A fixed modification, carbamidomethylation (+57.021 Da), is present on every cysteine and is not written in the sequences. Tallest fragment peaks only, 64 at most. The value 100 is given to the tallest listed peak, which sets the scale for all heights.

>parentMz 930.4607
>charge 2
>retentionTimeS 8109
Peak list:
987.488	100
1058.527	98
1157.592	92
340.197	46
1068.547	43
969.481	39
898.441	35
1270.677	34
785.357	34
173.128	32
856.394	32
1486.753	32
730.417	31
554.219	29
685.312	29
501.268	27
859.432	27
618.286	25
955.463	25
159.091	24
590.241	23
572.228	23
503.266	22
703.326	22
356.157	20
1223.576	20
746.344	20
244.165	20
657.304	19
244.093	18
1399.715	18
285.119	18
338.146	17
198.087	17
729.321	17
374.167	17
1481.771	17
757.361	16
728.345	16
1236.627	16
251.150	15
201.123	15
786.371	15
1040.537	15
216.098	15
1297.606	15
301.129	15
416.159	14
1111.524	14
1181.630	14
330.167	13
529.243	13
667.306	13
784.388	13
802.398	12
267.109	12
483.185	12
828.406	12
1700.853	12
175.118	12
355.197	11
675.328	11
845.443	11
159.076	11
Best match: GSASASEIVAGALQDYHIA (99%)
Modifications: none
Formula: C80H126N22O29
Theoretical neutral mass: 1858.9061 Da
Precursor mass error: +0.4 ppm
Intensity explained: 58%
Bonds covered: 12 of 18
Neutral mass: 1858.907 Da
Cleavage: one end was not made by the enzyme
Order not shown by the fragments: G1-A3, S4-A5, G11-A12, H17-A19
Marked peaks:
- int(SA), 159.076
- b3-H2O, 198.087
- b3, 216.098
- int(QD), 244.093
- int(HI), 251.150
- b4-H2O, 285.119
- int(YH), 301.129
- int(SEI), 330.167
- y3, 340.197
- b5-H2O, 356.157
- b5, 374.167
- int(DYH), 416.159
- y4, 503.266
- int(DYHI), 529.243
- b7-H2O, 572.228
- b7, 590.241
- y5, 618.286
- a8, 675.328
- b8-H2O, 685.312
- b8, 703.326
- y6-NH3, 729.321
- y6, 746.344
- b9-H2O, 784.388
- b9, 802.398
- y7, 859.432
- y9-H2O, 969.481
- y9, 987.488
- y10, 1058.527
- y11, 1157.592
- y12, 1270.677
- y13, 1399.715
- y14, 1486.753

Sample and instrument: Material from Aquifex aeolicus was analysed. Recorded for this sample: strain: VF5; material: cells; medium: SME mineral medium with thiosulfate under H2/CO2; time: late exponential phase; extract: total protein extract (5% SDS), S-Trap digestion. Proteins were digested with trypsin. Precursors were fragmented using HCD; instrument: Q Exactive.